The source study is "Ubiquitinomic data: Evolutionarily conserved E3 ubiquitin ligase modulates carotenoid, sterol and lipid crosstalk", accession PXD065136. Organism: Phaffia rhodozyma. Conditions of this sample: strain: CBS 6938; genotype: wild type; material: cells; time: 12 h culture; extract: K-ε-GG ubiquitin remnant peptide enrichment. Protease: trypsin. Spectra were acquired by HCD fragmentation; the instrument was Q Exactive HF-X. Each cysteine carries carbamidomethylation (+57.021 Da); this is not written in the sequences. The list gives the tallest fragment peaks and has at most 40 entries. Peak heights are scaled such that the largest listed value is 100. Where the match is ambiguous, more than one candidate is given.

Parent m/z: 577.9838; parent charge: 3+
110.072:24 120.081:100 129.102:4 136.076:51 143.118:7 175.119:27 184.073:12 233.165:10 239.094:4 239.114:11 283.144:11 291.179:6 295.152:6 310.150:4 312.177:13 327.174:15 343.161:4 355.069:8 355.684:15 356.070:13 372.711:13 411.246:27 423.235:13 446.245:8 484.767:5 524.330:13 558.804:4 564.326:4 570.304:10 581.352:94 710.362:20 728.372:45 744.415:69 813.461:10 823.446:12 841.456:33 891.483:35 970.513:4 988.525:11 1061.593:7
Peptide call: HTALFTGLFYGIVHR [firm, 99%]
Mods: none; Chemical formula: C83H122N22O19; Calculated monoisotopic mass: 1730.9257 Da; Mass error: +2.3 ppm; Explained intensity: 90%; Cleavages seen: 13 of 14; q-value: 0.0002; From protein: ATP synthase F(0) complex subunit e, mitochondrial (A0A0F7SNT5); Position in protein: 11-25; Organism: Phaffia rhodozyma
Explained peaks: 110.072 Imm-H; 120.081 Imm-F; 136.076 Imm-Y; 175.119 y1; 239.114 b2; 291.179 y5^2; 295.152 y2-NH3; 310.150 b3; 312.177 y2; 327.174 b6-H2O^2; 355.684 b7-H2O^2; 372.711 y6^2; 411.246 y3; 423.235 b4; 446.245 y7^2; 524.330 y4; 564.326 y5-NH3; 570.304 b5; 581.352 y5; 710.362 b7-H2O; 728.372 b7; 744.415 y6; 813.461 a8; 823.446 b8-H2O; 841.456 b8; 891.483 y7; 970.513 b9-H2O; 988.525 b9; 1061.593 y9